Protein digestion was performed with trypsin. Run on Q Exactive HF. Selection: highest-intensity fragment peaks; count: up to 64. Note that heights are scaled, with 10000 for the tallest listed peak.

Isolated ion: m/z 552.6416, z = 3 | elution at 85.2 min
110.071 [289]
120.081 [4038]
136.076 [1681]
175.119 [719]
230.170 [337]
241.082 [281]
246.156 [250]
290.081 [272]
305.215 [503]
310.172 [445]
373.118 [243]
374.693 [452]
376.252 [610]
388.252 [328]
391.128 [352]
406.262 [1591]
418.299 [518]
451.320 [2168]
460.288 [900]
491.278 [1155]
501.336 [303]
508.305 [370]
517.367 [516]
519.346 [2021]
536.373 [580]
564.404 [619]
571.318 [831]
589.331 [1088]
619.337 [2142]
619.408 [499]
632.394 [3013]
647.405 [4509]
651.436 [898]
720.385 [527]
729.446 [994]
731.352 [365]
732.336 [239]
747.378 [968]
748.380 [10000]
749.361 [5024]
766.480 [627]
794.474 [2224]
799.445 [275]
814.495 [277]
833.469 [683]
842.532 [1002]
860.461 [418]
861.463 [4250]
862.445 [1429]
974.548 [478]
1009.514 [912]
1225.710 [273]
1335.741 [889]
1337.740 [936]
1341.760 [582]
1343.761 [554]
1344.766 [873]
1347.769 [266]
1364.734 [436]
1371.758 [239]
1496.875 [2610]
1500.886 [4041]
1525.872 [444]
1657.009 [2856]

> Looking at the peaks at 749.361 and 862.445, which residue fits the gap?
They sit 113.084 apart, and that matches leucine or isoleucine (L/I) (residue mass 113.084).

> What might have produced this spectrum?
(tmtpro)-TLQFIC(cam)ETLAR [99%]

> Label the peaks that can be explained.
m/z 120.081: imm. F
m/z 175.119: y1
m/z 246.156: y2
m/z 305.215: whole tag
m/z 373.118: internal-C(cam)ET-H2O
m/z 391.128: internal-C(cam)ET
m/z 406.262: b1
m/z 460.288: y4
m/z 501.336: b2-H2O
m/z 519.346: b2
m/z 571.318: y5-H2O
m/z 589.331: y5
m/z 619.408: a3
m/z 647.405: b3
m/z 731.352: y6-H2O
m/z 732.336: y6-NH3
m/z 749.361: y6
m/z 766.480: a4
m/z 794.474: b4
m/z 862.445: y7
m/z 1009.514: y8

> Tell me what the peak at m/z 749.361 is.
The ion y6 gives the peak at m/z 749.361; it corresponds to the last 6 residues (CETLAR), charge 1+.